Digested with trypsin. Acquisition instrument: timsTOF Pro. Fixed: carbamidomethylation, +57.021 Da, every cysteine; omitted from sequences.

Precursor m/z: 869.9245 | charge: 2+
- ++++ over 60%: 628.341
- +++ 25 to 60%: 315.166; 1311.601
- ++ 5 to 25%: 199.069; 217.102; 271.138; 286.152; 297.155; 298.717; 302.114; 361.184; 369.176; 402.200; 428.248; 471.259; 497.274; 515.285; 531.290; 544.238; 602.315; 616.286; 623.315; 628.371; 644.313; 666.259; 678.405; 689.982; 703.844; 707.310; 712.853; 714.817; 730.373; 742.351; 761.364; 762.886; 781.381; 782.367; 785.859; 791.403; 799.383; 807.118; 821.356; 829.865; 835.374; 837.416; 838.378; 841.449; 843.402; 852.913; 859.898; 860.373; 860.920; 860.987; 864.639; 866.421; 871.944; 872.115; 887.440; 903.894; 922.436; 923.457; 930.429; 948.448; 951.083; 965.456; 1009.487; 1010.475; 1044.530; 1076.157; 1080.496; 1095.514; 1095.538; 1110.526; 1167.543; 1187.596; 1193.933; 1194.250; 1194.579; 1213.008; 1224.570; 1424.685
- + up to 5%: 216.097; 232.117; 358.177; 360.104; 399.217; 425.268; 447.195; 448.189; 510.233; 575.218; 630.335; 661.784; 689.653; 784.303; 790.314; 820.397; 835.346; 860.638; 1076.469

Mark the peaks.
y3 = 361.184 | y5 = 531.290 | y6 = 628.341 | y7 = 791.403 | y8 = 922.436 | y9 = 1009.487 | y10 = 1110.526 | y11 = 1167.543 | y12 = 1224.570 | y13 = 1311.601 | y14 = 1424.685 | y14++ = 712.853 | b2 = 216.097 | b3 = 315.166 | b4 = 428.248 | b5 = 515.285 | b8 = 730.373 | b10 = 948.448 | y14-H2O++ = 703.844 | b2-NH3 = 199.069 | b3-H2O = 297.155 | b5-H2O = 497.274 | b10-H2O = 930.429 | p-H2O++ = 860.920

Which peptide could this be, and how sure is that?
NTVLSGGTSMYPGIADR
Assignment confidence: 99%
Other possibilities: none in contention

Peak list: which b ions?
b2, b3, b4, b5, b8 and b10.

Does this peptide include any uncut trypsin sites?
No missed sites.